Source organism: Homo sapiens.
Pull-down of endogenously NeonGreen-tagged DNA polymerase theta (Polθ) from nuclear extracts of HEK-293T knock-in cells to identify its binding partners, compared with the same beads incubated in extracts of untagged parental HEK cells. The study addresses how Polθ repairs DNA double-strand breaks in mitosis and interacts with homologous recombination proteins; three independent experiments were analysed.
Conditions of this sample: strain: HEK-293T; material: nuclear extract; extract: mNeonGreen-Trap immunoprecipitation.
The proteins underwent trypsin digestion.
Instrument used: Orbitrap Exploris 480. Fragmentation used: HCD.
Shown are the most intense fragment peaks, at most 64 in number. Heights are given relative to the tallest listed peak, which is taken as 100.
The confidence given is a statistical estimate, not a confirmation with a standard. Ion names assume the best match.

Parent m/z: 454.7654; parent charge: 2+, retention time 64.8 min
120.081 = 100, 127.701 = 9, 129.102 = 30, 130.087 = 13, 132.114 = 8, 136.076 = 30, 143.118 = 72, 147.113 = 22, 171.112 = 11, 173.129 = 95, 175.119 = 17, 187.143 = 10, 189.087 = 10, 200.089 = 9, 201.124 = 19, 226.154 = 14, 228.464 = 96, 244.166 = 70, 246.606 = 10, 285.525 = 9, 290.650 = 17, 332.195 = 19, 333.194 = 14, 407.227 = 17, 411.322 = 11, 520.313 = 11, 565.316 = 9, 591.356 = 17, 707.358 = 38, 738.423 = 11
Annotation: y1 147.113 | y2 244.166 | y3 407.227 | y4 520.313 | y5 591.356 | y6 738.423 | b2 171.112 | y1-H2O 129.102 | y1-NH3 130.087 | y2-H2O 226.154 | a2 143.118 | LFA internal 332.195 | Imm-F 120.081 | Imm-Y 136.076
Proposed peptide: GLFALYPK - firm, 99%
Calculated mass: 907.5167 Da; Intensity explained: 53%; Cleavages seen: 6 of 7; Source protein: Serine/threonine-protein kinase TAO2 (TAOK2, Q9UL54); Observed mass: 907.516 Da